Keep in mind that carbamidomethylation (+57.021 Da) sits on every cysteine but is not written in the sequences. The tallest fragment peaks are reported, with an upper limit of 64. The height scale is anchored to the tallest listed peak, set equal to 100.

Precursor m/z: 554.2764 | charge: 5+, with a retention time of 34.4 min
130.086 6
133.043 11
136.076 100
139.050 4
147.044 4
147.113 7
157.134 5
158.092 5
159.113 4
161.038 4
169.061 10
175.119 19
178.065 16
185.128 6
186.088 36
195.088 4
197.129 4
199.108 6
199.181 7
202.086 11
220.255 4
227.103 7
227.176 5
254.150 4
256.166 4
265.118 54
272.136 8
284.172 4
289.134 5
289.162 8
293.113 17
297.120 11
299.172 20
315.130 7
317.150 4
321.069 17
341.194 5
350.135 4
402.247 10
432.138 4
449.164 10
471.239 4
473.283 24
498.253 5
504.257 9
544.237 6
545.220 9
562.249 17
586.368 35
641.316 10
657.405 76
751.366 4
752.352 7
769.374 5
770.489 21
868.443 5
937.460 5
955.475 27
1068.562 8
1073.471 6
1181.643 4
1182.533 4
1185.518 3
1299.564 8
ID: CCKLPESERLPCSENHLALALNR
Conf.: high
Modifications: only the fixed ones
Monoisotopic mass: 2766.3364 Da
Explained intensity: 39%
Cleavages seen: 10 of 22
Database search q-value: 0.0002
Source protein: Albumin (ALB, P35747)
Taxon: Equus caballus
Observed mass: 2766.346 Da
Order not fixed by the main ion series: P5-H16
Matched peaks: y1 175.12, y2 289.16, y3 402.25, y4 473.28, y5 586.37, y6 657.41, y7 770.49, b2 321.07, b3 449.16, b4 562.25, y1-17 158.09, y2-17 272.14, b3-17 432.14, b4-18 544.24, b4-17 545.22, a1 133.04, internal-ALA 256.17, internal-ALN 299.17

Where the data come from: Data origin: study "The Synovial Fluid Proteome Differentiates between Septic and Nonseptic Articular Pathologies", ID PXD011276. This one is from Equus caballus. Sample details: material: synovial fluid; health: osteochondrosis; extract: ProteoMiner low-abundance protein enrichment, on-bead tryptic digest. The enzyme used for digestion was trypsin. The instrument in this experiment was Q Exactive.